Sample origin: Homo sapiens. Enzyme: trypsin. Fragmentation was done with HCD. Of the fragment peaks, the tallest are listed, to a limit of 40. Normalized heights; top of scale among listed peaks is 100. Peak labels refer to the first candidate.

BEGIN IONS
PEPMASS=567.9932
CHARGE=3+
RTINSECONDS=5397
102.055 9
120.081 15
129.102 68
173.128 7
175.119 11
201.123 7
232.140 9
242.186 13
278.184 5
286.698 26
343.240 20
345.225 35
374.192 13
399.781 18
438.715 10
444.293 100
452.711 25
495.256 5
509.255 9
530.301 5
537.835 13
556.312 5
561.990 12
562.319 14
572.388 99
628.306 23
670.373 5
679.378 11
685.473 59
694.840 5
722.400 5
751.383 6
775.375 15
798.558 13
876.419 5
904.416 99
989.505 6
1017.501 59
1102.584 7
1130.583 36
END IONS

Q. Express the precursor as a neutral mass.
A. 1700.958 Da, i.e. (m/z − 1.00728) × 3.

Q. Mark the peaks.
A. Imm-E at 102.055, Imm-F at 120.081, y1+ at 175.119, y2+ at 232.140, int. LK at 242.186, y5-NH3++ at 278.184, y5++ at 286.698, y6++ at 343.240, y3+ at 345.225, y7++ at 399.781, y4+ at 444.293, b7++ at 452.711, b8++ at 509.255, y13+++ at 530.301, y9++ at 537.835, parent-H2O+++ at 561.990, parent-NH3+++ at 562.319, y5+ at 572.388, b5+ at 628.306, b11-H2O++ at 670.373, b11++ at 679.378, y6+ at 685.473, y12-NH3++ at 722.400, b6+ at 775.375, y7+ at 798.558, a7+ at 876.419, b7+ at 904.416, a8+ at 989.505, b8+ at 1017.501, a9+ at 1102.584, b9+ at 1130.583

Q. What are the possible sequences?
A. LQRDDFEILKVIGR
Est. probability: 0.99